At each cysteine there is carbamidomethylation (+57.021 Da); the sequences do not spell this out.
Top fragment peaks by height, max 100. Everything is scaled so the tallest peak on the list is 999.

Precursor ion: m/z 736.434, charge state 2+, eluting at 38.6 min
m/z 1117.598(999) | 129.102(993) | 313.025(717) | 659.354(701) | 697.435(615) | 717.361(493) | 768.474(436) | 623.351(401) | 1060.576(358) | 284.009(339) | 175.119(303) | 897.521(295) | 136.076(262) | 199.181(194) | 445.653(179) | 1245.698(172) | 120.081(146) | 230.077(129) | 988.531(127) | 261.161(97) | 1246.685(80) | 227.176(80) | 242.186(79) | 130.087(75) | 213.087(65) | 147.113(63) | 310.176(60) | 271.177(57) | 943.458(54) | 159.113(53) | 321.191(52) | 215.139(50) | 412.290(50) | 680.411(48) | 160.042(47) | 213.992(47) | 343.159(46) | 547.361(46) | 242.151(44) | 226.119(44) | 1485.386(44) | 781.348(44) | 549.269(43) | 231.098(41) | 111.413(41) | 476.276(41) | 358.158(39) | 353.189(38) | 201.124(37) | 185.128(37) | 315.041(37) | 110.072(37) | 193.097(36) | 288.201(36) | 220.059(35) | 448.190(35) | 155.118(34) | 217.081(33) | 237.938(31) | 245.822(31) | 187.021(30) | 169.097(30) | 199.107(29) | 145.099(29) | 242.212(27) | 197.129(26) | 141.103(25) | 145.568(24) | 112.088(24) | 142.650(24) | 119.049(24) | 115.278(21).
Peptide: LLKGYEAPQIALR (99%)
Modifications: none | Molecular formula: C68H114N18O18 | Calculated monoisotopic mass: 1470.8558 Da | Share of listed intensity explained: 45% | Order not fixed by the main ion series: P8-A11
Fragment annotation:
- y10, 1117.598
- y6, 697.435
- y7, 768.474
- y11++, 623.351
- y9, 1060.576
- y1, 175.119
- y8, 897.521
- Y immonium, 136.076
- a2, 199.181
- y11, 1245.698
- b2, 227.176
- internal LK, 242.186
- y2-NH3, 271.177
- b4, 412.290
- y6-NH3, 680.411
- internal QI, 242.151
- internal PQ, 226.119
- internal IA, 185.128
- y2, 288.201
- internal AP, 169.097
- internal AP-CO, 141.103
- R-NH3 immonium, 112.088

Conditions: Species of origin: Homo sapiens. Tandem mass spectra were obtained by HCD.